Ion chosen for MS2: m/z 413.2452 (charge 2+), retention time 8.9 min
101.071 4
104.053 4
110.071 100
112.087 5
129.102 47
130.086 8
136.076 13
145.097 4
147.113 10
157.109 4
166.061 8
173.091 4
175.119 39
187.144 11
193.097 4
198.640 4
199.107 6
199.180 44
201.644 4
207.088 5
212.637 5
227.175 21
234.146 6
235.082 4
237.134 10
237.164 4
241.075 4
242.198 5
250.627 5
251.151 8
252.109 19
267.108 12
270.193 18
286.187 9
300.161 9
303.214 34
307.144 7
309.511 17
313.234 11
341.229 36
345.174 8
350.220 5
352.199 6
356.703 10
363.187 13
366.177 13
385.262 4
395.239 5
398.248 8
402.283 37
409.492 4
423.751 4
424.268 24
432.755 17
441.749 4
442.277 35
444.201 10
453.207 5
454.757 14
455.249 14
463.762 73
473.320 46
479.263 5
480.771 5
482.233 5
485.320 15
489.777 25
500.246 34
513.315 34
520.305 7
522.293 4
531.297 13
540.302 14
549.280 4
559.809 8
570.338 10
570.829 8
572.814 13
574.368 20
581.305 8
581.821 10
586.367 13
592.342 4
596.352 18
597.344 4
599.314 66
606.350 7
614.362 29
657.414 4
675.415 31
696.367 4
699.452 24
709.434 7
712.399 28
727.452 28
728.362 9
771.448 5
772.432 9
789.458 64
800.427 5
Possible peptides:
#1 LLVHESK | firm
Formula: C37H64N10O11 | Precursor error: +0.3 ppm | Share of listed intensity explained: 30% | Bond coverage: 6 of 6 | Organism: Akkermansia muciniphila
Annotation: y1 147.113 | y2 234.146 | y3 363.187 | y4 500.246 | y4^2+ 250.627 | y5 599.314 | y5^2+ 300.161 | y6 712.399 | y6^2+ 356.703 | b2 227.175 | b5 592.342 | y1-H2O 129.102 | y1-NH3 130.086 | y3-H2O 345.174 | y4-H2O 482.233 | y5-H2O 581.305 | a2 199.180 | internal LVH 350.220 | internal VHE 366.177 | internal VHES 453.207 | internal LVHE 479.263 | imm(H) 110.071
Probably mixed in: RLATATIHNTTAVKR (4+, m/z 413.99): y1 175.119 | b2 270.193 | y2 303.214 | b3 341.229 | y3 402.283 | b4 442.277 | y4 473.320 | b5 513.315 | y5 574.368 | b6 614.362 | y6 675.415 | y7 789.458

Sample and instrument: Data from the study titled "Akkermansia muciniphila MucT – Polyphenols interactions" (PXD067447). The biological material was derived from Akkermansia muciniphila ATCC BAA-835. Conditions of this sample: strain: MucT (ATCC BAA-835); material: cells; medium: basal medium; treatment: vehicle control; time: 21 h. Digestion enzyme: trypsin. For these measurements the instrument was Orbitrap Exploris 480 and fragmentation was done by HCD.